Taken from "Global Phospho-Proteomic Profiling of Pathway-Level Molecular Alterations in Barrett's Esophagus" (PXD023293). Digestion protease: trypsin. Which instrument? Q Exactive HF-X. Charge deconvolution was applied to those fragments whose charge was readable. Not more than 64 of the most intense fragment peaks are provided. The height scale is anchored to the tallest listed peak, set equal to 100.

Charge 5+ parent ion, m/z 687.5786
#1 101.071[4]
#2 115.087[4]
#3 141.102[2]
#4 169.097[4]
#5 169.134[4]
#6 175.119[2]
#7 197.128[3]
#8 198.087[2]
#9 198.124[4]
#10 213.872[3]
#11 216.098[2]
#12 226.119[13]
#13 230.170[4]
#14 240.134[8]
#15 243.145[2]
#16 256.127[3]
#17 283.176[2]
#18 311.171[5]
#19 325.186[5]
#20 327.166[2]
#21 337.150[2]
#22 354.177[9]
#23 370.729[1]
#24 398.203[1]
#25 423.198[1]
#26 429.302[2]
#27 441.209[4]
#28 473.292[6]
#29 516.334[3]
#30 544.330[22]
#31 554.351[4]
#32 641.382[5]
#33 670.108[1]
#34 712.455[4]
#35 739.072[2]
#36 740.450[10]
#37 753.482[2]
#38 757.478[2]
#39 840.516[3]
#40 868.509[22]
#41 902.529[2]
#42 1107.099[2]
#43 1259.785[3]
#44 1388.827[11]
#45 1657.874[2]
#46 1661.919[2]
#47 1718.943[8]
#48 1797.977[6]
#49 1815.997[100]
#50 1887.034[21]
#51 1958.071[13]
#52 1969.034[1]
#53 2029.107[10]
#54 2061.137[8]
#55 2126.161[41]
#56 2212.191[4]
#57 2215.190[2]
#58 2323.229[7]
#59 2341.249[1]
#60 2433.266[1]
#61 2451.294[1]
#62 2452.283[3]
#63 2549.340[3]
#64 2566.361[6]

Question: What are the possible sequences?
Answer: DK[TMT6plex]APVQPQQSPAAAPGGTDEK[TMT6plex]PSGK[TMT6plex]ER - probable, 95%

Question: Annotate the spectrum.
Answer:
m/z 101.071: imm(Q)
m/z 141.102: int(AP-CO)
m/z 169.097: int(AP)
m/z 169.134: int(PV-CO)
m/z 175.119: y(1)+
m/z 197.128: int(PV)
m/z 198.087: int(QS-H2O)
m/z 198.124: int(QP-CO)
m/z 216.098: int(QS)
m/z 226.119: int(QP)
m/z 230.170: cleaved tag
m/z 240.134: int(PAA)
m/z 256.127: int(SPA)
m/z 311.171: int(PAAA)
m/z 325.186: int(PVQ)
m/z 327.166: int(SPAA)
m/z 354.177: int(QPQ)
m/z 370.729: b(5)++
m/z 429.302: int(K[TMT6plex]A)
m/z 441.209: int(PQQS)
m/z 473.292: b(2)+
m/z 516.334: a(3)+
m/z 544.330: b(3)+
m/z 641.382: b(4)+
m/z 712.455: a(5)+
m/z 740.450: b(5)+
m/z 840.516: a(6)+
m/z 868.509: b(6)+
m/z 902.529: y(6)+
m/z 1107.099: y(18)++
m/z 1259.785: y(7)+
m/z 1388.827: y(8)+
m/z 1661.919: y(11)+
m/z 1718.943: y(12)+
m/z 1797.977: y(13)-H2O+
m/z 1815.997: y(13)+
m/z 1887.034: y(14)+
m/z 1958.071: y(15)+
m/z 2029.107: y(16)+
m/z 2126.161: y(17)+
m/z 2323.229: y(19)-H2O+
m/z 2341.249: y(19)+
m/z 2451.294: y(20)-H2O+
m/z 2452.283: y(20)-NH3+
m/z 2549.340: y(21)-NH3+
m/z 2566.361: y(21)+

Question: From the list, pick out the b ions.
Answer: b2, b3, b4, b5 and b6.